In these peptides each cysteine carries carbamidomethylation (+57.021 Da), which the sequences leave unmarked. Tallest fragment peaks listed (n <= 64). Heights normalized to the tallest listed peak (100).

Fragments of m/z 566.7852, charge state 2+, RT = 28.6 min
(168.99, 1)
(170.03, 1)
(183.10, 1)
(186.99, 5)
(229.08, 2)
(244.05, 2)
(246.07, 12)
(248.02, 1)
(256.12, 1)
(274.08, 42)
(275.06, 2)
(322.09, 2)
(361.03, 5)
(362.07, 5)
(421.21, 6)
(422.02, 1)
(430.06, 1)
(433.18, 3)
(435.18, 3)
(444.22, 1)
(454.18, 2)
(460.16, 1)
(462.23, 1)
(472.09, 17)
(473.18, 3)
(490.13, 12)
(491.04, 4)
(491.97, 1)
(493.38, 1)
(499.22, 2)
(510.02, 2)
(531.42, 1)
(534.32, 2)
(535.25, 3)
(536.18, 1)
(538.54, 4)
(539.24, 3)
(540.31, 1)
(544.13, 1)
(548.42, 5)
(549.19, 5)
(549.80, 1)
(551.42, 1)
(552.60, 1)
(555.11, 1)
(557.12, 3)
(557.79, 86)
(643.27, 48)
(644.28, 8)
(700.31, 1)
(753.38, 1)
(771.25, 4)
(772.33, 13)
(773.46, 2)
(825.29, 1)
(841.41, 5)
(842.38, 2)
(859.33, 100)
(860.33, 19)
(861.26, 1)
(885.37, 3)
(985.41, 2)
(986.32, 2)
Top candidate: SWSEPLANTK [firm]
Mods: none
Elemental formula: C50H77N13O17
Matched intensity: 83%
Precursor neutral mass: 1131.556 Da
Peptide ends: one end was not made by the enzyme
Ion assignments: 362.07 y3, 433.18 y4, 643.27 y6, 772.33 y7, 859.33 y8, 274.08 b2, 361.03 b3, 490.13 b4, 771.25 b7, 885.37 b8, 841.41 y8-H2O, 421.21 y8-H2O++, 472.09 b4-H2O, 246.07 a2, 557.79 prec-H2O++, 473.18 b4-H2O isotope, 491.04 b4 isotope, 644.28 y6 isotope, 773.46 y7 isotope, 860.33 y8 isotope

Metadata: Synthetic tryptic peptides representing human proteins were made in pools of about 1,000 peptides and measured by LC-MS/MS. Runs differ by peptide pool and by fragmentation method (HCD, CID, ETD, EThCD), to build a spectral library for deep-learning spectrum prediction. Conditions of this sample: run type: standard; material: synthetic tryptic peptide pool. Instrument: Orbitrap Fusion ETD; fragmentation: CID. Fragment m/z values are accurate only to about 0.5. Origin: chemical peptide synthesis.